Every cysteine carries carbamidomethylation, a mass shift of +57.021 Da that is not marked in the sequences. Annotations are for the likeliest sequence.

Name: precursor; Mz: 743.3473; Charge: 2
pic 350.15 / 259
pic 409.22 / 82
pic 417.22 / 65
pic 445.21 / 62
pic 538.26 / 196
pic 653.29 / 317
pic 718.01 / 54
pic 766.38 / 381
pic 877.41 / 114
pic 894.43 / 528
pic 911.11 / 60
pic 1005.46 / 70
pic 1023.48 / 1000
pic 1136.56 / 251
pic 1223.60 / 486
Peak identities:
409.22  y3+
445.21  b4-H2O+
538.26  y4+
653.29  y5+
766.38  y6+
877.41  y7-NH3+
894.43  y7+
1005.46  y8-H2O+
1023.48  y8+
1136.56  y9+
1223.60  y10+
Potential peptides: {"FDSLEQLDEFSR": "almost certain, 99%"}
PTMs: none; Molecular formula: C65H96N16O24; Calculated monoisotopic mass: 1484.6783 Da; Precursor mass error: +1.1 ppm; Matched intensity: 89%; Bond coverage: 8 of 11; Protein: Cytochrome b559 subunit alpha (psbE, P56779); Observed mass: 1484.680 Da; Residues the ladder does not order: F1-D2, F10-R12

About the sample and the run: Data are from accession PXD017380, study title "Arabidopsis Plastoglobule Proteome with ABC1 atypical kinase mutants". The sample material stems from Arabidopsis thaliana. Sample details: strain: Col-0; time: 2.5 weeks growth; medium: soil, 16 hour photoperiod. The proteins underwent trypsin digestion. Run on Q Exactive.